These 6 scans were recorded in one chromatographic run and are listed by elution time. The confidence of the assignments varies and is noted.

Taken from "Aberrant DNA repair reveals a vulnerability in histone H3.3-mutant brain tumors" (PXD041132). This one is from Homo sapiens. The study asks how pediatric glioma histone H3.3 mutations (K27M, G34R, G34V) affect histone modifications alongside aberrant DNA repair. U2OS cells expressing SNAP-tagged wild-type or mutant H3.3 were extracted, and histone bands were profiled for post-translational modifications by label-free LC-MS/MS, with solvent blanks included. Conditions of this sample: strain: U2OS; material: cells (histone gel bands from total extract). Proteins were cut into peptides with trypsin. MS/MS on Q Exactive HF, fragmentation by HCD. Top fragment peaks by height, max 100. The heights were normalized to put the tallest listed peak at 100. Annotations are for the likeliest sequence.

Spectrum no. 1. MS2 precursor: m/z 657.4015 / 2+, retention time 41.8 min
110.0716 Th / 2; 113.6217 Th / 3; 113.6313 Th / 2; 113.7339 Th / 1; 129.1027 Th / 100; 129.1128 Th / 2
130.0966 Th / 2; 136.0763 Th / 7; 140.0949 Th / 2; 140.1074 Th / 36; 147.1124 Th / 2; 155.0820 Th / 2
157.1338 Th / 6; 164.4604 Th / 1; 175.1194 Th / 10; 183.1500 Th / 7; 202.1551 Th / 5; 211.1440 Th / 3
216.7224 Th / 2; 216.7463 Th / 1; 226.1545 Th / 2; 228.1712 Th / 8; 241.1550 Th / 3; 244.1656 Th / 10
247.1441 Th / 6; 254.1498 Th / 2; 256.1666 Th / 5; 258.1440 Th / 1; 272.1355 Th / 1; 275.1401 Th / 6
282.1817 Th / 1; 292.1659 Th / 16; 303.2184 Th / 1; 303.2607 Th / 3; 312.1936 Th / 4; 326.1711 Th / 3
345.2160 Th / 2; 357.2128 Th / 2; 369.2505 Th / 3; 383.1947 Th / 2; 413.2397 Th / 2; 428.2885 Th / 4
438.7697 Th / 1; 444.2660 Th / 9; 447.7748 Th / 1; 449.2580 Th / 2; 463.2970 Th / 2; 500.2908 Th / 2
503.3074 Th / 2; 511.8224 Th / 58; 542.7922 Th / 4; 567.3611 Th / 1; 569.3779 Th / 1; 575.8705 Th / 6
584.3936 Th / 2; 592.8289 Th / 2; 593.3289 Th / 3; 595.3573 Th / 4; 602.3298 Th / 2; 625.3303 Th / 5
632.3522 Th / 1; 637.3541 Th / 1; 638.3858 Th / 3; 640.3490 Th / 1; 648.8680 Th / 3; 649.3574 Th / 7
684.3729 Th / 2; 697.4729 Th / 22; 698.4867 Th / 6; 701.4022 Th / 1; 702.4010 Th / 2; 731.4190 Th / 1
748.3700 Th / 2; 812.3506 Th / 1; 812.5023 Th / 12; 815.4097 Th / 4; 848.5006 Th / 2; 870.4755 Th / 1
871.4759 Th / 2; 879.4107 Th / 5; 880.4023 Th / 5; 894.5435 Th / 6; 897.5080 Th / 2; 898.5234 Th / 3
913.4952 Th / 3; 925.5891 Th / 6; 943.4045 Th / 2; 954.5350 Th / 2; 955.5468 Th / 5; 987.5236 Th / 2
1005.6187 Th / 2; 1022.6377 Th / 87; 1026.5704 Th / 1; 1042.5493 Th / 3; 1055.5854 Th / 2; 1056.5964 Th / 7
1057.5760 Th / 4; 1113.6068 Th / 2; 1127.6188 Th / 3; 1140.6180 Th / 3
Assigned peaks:
- 129.1027: y1-18
- 129.1128: imm R
- 136.0763: imm Y
- 147.1124: y1
- 275.1401: b2-17
- 292.1659: b2
- 326.1711: int PLD
- 428.2885: y3
- 463.2970: y7^2
- 503.3074: y8-17^2
- 511.8224: y8^2
- 567.3611: y4-17
- 575.8705: y9^2
- 584.3936: y4
- 595.3573: int PLDLR
- 697.4729: y5
- 812.5023: y6
- 925.5891: y7
- 1005.6187: y8-17
- 1022.6377: y8
Ranking: {"YKPLDLRPK(+56.03)K": "good"}
PTMs: propionylation on K9 | Chemical formula: C62H104N16O15 | Error: +1.3 ppm | Explained intensity: 56% | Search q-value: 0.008

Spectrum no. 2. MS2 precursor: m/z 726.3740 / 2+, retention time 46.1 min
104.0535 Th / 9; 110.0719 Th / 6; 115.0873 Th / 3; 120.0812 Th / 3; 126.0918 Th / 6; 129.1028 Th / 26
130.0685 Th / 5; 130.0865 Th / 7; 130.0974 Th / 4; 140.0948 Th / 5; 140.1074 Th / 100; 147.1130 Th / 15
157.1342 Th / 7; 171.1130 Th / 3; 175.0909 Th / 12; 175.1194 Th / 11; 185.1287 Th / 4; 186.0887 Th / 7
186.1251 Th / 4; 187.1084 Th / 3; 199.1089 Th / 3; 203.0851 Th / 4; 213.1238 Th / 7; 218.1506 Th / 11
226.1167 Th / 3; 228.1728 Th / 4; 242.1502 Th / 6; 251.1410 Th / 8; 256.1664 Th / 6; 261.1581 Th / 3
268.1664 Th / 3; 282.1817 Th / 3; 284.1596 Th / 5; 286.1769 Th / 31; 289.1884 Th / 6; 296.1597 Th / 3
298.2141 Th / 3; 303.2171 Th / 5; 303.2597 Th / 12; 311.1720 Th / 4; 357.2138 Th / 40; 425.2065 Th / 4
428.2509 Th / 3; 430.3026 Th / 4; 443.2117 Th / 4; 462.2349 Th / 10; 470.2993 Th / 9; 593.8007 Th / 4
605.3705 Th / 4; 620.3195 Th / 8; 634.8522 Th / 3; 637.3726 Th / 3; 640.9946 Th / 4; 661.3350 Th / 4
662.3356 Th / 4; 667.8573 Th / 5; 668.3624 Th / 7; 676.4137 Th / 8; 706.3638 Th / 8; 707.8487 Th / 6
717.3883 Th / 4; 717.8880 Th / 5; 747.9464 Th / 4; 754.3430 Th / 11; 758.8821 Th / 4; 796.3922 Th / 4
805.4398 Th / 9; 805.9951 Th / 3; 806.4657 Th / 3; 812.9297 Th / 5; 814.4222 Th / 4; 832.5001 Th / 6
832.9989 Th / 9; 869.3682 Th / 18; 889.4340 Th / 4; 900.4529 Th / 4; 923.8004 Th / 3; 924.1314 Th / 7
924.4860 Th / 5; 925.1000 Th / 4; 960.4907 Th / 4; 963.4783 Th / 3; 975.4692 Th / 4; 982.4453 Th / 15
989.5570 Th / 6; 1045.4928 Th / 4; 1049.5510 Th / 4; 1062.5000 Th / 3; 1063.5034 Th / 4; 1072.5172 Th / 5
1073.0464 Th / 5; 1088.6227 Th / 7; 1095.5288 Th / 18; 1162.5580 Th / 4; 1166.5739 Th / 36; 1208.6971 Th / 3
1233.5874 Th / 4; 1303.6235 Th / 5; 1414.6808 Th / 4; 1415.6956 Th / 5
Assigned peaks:
- 129.1028: y1-18
- 130.0865: y1-17
- 147.1130: y1
- 261.1581: y2
- 268.1664: b2-18
- 286.1769: b2
- 298.2141: int ALI
- 357.2138: b3
- 462.2349: y4
- 470.2993: b4
- 754.3430: y6
- 869.3682: y7
- 982.4453: y8
- 1095.5288: y9
- 1166.5739: y10
Ranking: {"TK(+56.03)ALIDYENSNK": "good"}
PTMs: propionylation on K2 | Chemical formula: C63H102N16O23 | Error: +2.1 ppm | Explained intensity: 32% | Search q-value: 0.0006

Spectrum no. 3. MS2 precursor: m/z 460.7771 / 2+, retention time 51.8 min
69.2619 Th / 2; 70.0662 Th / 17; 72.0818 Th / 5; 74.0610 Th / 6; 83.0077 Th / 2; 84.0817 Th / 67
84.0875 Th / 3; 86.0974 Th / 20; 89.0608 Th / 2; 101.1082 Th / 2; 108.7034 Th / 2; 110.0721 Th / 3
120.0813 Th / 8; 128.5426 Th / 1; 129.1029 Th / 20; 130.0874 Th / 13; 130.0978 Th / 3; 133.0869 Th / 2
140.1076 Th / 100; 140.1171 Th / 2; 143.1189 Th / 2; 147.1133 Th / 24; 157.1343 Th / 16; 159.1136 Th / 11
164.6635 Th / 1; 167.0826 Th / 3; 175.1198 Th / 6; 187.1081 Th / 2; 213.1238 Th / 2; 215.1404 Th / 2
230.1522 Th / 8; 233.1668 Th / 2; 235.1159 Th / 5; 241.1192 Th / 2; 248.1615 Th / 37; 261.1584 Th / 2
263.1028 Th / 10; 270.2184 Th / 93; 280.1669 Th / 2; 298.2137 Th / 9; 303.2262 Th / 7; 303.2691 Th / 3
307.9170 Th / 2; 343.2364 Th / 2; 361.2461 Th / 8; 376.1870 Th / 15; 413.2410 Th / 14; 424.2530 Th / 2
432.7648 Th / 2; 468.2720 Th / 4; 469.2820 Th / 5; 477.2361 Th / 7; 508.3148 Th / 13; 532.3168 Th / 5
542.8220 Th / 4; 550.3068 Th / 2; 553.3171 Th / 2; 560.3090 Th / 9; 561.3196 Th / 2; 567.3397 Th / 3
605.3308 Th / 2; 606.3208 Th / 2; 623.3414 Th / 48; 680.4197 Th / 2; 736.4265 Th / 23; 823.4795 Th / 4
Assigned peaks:
- 74.0610: imm T
- 84.0817: imm K-17
- 86.0974: imm L/I
- 101.1082: imm K
- 120.0813: imm F
- 129.1029: y1-18
- 130.0874: y1-17
- 147.1133: y1
- 157.1343: a1
- 215.1404: int LT
- 230.1522: y2-18
- 233.1668: int FL-28
- 248.1615: y2
- 261.1584: int FL
- 263.1028: int DF
- 270.2184: a2
- 298.2137: b2
- 343.2364: y3-18
- 361.2461: y3
- 376.1870: int IDF
- 413.2410: b3
- 477.2361: int DFLT
- 508.3148: y4
- 532.3168: a4
- 560.3090: b4
- 605.3308: y5-18
- 606.3208: y5-17
- 623.3414: y5
- 736.4265: y6
Ranking: {"K(+56.03)IDFLTK": "good"}
PTMs: propionylation on K1 | Chemical formula: C44H73N9O12 | Error: +1.9 ppm | Explained intensity: 69% | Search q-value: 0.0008

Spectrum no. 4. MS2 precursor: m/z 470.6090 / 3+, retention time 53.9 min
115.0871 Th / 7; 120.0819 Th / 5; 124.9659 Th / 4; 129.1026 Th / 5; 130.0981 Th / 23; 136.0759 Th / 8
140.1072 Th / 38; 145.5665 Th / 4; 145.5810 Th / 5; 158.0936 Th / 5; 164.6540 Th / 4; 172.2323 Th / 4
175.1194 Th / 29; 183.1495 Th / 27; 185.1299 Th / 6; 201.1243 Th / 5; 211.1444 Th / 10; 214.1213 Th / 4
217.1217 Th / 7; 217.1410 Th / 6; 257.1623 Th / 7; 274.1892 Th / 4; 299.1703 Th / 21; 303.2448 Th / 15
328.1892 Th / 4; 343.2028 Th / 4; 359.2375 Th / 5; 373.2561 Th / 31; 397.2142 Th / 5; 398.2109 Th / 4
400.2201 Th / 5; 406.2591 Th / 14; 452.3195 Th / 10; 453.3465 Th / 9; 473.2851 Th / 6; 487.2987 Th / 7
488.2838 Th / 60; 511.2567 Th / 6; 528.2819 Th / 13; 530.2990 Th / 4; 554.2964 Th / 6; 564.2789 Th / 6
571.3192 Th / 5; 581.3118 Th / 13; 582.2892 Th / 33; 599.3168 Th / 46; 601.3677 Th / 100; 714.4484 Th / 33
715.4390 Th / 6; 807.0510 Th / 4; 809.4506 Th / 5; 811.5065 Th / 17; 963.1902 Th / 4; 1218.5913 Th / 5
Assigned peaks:
- 158.0936: y1-17
- 175.1194: y1
- 183.1495: int PI-28
- 211.1444: int PI
- 257.1623: y2-17
- 274.1892: y2
- 299.1703: b2
- 328.1892: int IDV
- 373.2561: y3
- 400.2201: b3
- 406.2591: y7^2
- 488.2838: y4
- 511.2567: b5-17
- 528.2819: b5
- 571.3192: a6
- 581.3118: b6-18
- 582.2892: b6-17
- 599.3168: b6
- 601.3677: y5
- 714.4484: y6
- 809.4506: b8
- 811.5065: y7
Ranking: {"NK(+56.03)TGAAPIIDVVR": "fair"}

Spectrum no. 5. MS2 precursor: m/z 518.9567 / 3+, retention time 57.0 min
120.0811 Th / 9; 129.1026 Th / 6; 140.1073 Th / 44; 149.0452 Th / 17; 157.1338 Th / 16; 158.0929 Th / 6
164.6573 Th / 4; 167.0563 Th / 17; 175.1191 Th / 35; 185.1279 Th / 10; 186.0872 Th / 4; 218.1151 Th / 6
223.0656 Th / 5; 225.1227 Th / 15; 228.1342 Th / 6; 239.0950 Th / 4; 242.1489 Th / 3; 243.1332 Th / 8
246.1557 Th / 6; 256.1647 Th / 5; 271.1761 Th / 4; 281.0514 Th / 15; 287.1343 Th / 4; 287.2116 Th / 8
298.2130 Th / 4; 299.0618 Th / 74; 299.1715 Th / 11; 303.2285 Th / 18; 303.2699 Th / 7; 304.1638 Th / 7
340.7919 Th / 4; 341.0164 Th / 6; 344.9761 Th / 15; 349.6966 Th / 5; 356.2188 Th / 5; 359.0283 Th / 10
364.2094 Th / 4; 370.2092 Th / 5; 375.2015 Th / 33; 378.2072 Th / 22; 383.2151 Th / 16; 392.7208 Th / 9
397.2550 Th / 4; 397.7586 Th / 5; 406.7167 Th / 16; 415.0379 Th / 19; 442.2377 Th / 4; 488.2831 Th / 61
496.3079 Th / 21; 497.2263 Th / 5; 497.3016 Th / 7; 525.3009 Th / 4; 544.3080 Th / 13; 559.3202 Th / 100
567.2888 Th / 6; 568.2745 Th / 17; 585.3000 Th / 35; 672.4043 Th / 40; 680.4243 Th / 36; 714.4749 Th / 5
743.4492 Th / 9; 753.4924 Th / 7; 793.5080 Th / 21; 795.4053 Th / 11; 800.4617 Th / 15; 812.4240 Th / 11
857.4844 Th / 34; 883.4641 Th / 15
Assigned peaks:
- 157.1338: int AL-28
- 158.0929: y1-17
- 175.1191: y1
- 185.1279: int AL
- 186.0872: int GGA
- 228.1342: int LGG
- 242.1489: int K(+56.03)G
- 256.1647: int AAL
- 271.1761: a2
- 287.1343: y2-17
- 298.2130: int LAL
- 299.1715: b2
- 304.1638: y2
- 349.6966: b7^2
- 375.2015: y3
- 378.2072: b8^2
- 406.7167: b9^2
- 442.2377: b10^2
- 488.2831: y4
- 559.3202: y5
- 567.2888: b6-18
- 568.2745: b6-17
- 585.3000: b6
- 672.4043: y6
- 795.4053: b9-17
- 800.4617: y8
- 812.4240: b9
- 857.4844: y9
- 883.4641: b10
Ranking: {"NK(+56.03)GSAALGGALALAER": "tentative"}

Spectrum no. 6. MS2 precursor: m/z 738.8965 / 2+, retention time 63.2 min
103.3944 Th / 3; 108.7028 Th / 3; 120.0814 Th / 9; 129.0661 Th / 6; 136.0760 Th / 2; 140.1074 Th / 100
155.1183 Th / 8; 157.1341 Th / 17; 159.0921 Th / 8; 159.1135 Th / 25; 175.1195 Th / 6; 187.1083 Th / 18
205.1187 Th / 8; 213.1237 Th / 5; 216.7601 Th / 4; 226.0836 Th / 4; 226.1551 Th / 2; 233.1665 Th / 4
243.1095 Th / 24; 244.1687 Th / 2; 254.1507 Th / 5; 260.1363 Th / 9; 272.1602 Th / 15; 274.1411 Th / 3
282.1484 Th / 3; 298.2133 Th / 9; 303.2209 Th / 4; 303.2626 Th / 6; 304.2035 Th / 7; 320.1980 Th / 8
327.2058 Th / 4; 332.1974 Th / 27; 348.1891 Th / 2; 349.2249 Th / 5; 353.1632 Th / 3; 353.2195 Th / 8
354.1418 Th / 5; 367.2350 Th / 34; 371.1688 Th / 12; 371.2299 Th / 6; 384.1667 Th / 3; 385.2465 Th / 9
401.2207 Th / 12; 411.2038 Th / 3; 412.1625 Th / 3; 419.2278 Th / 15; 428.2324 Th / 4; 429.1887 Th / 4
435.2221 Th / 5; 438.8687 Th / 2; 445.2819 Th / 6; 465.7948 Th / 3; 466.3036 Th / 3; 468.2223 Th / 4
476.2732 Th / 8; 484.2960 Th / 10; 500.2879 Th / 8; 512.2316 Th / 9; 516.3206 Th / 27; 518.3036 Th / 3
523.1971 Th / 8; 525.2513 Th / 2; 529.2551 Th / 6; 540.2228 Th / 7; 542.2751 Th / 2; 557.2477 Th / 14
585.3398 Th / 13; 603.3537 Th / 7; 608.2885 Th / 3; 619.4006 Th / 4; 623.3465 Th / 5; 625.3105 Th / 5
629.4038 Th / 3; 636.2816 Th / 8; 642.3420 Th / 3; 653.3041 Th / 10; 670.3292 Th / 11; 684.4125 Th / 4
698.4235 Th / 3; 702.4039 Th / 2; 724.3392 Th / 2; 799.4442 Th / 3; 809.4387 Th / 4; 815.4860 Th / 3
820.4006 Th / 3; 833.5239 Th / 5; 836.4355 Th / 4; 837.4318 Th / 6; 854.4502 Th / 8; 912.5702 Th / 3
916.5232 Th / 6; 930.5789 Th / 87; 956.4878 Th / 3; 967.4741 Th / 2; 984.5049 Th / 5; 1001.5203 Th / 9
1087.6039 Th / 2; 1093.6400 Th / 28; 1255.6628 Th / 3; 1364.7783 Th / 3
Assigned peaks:
- 120.0814: imm F
- 129.0661: b2
- 159.0921: imm W
- 187.1083: y2-18
- 205.1187: y2
- 226.0836: b3-17
- 243.1095: b3
- 274.1411: y3-18
- 353.2195: int K(+56.03)SV-18
- 354.1418: b4-17
- 371.1688: b4
- 371.2299: int K(+56.03)SV
- 401.2207: int FK(+56.03)S-18
- 419.2278: int FK(+56.03)S
- 428.2324: int QWI
- 429.1887: int NQW
- 445.2819: int IK(+56.03)F
- 476.2732: y4
- 484.2960: int WIK(+56.03)
- 516.3206: int K(+56.03)FK(+56.03)
- 529.2551: a5
- 540.2228: b5-17
- 542.2751: int NQWI
- 557.2477: b5
- 603.3537: int K(+56.03)FK(+56.03)S
- 623.3465: y5
- 629.4038: int IK(+56.03)FK(+56.03)
- 653.3041: b6-17
- 670.3292: b6
- 836.4355: b7-18
- 837.4318: b7-17
- 854.4502: b7
- 984.5049: b8-17
- 1001.5203: b8
- 1255.6628: b10-17
Ranking: {"GANQWIK(+56.03)FK(+56.03)SVS": "good"}
PTMs: propionylation on K7 and propionylation on K9 | Chemical formula: C69H105N17O19 | Error: +0.8 ppm | Explained intensity: 34% | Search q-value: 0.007